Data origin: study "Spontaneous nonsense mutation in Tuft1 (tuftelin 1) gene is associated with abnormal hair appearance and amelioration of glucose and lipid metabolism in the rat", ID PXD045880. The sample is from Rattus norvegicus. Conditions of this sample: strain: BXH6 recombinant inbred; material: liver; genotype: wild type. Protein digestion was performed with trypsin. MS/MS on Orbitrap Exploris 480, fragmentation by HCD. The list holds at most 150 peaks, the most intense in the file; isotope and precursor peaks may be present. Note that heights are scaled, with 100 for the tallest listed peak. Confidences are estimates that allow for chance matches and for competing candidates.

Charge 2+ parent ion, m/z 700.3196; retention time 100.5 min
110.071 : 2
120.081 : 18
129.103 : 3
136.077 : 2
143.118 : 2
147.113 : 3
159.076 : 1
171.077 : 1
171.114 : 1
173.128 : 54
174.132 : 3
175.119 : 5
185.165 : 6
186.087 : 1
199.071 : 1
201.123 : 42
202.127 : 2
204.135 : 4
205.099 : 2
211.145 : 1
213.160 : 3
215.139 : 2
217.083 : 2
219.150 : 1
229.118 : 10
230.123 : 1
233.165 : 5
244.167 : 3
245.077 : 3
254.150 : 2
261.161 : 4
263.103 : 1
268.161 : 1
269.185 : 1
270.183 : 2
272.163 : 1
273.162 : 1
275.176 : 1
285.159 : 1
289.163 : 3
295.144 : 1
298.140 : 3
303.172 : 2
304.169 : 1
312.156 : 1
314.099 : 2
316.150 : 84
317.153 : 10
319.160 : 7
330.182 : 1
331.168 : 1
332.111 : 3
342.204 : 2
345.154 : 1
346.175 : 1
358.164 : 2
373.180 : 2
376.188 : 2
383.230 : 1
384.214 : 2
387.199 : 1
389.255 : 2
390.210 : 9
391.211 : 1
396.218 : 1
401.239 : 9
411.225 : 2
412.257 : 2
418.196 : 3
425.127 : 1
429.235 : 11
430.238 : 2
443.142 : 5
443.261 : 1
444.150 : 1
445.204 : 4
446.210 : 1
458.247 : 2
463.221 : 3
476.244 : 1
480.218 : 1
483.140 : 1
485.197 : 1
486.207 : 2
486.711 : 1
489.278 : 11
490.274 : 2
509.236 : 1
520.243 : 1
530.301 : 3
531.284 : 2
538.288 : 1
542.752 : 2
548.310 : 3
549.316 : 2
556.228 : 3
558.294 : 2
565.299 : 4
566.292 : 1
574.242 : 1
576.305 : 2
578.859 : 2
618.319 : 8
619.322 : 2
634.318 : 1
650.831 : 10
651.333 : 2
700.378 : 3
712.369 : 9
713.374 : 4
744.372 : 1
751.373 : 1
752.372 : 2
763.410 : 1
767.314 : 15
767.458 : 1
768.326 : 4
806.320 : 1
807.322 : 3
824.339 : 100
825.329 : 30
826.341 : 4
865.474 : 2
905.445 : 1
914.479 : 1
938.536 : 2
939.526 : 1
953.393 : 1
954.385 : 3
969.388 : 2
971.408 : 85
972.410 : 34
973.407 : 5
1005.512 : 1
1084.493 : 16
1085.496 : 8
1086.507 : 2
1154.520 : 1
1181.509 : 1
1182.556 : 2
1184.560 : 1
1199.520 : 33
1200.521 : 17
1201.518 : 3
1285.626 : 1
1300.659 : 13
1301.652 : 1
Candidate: SLDLFGC(mmts)EVTNR
Confidence: confident
Next best: none close
Matched intensity: 72%
Backbone bonds with an ion: 10 of 11
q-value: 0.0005
Measured neutral mass: 1398.625 Da
Order not shown by the fragments: S1-L2
Peak identities:
- y(7), 824.339
- y(8), 971.408
- b(3), 316.150
- a(2), 173.128
- b(2), 201.123
- y(8) 13C, 972.410
- y(10), 1199.520
- F immonium, 120.081
- y(10) 13C, 1200.521
- y(9), 1084.493
- y(6), 767.314
- b(4), 429.235
- y(4), 489.278
- LD internal, 229.118
- b(3) 13C, 317.153
- y(3), 390.210
- a(4), 401.239
- y(9) 13C, 1085.496
- y(5), 618.319
- y(8) 13C2, 973.407
- y(1), 175.119
- LF-CO internal, 233.165
- LF internal, 261.161
- y(10) 13C2, 1201.518
- b(3)-H2O, 298.140
- y(2), 289.163
- a(2) 13C, 174.132
- a(5), 548.310
- y(8)-NH3, 954.385
- b(5)-H2O, 558.294
- b(2) 13C, 202.127
- b(4)-H2O, 411.225
- y(3)-NH3, 373.180
- b(4) 13C, 430.238
- DLF internal, 376.188
- y(8)²⁺, 486.207
- b(5), 576.305
- y(9)²⁺, 542.752
- y(9) 13C2, 1086.507
- FG internal, 205.099
- a(5) 13C, 549.316
- LDL internal, 342.204
- y(5) 13C, 619.322
- y(8)-H2O, 953.393
- y(3) 13C, 391.211
- y(10)-H2O, 1181.509
- y(8)²⁺ 13C, 486.711
- LD internal 13C, 230.123
- FGC(mmts)E internal, 483.140